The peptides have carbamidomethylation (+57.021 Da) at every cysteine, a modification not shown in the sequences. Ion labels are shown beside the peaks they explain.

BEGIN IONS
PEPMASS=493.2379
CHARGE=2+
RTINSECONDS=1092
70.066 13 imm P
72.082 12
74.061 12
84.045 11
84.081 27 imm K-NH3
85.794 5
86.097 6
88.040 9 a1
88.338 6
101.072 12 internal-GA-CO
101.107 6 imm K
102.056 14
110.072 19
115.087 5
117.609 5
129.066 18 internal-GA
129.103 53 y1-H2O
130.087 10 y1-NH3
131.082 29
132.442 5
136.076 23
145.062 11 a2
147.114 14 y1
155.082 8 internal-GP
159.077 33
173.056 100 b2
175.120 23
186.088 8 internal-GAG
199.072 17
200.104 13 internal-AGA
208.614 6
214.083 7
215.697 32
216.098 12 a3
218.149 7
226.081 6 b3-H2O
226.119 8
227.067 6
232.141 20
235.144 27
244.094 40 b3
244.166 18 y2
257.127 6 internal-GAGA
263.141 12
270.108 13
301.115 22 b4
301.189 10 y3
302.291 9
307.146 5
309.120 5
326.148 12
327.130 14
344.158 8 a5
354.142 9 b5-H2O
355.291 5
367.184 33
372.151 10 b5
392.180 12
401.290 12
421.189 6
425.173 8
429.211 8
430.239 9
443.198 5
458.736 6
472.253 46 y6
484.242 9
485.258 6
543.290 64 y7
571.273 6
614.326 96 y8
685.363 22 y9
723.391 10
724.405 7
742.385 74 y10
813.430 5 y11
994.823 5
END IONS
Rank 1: DGAGAAAGGGGPK
ID confidence: 0.99
Calculated mass: 984.4625 Da | Cleavages seen: 9 of 12 | Protein's organism: Ectocarpus siliculosus | Measured neutral mass: 984.461 Da

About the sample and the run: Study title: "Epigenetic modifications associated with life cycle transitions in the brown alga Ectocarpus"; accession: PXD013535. In terms of species, the sample is from Ectocarpus siliculosus. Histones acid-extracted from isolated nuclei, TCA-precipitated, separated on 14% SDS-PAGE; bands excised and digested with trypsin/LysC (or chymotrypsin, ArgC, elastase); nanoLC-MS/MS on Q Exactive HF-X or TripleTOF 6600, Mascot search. Digest: trypsin. Acquisition details: instrument Q Exactive HF-X, fragmentation HCD.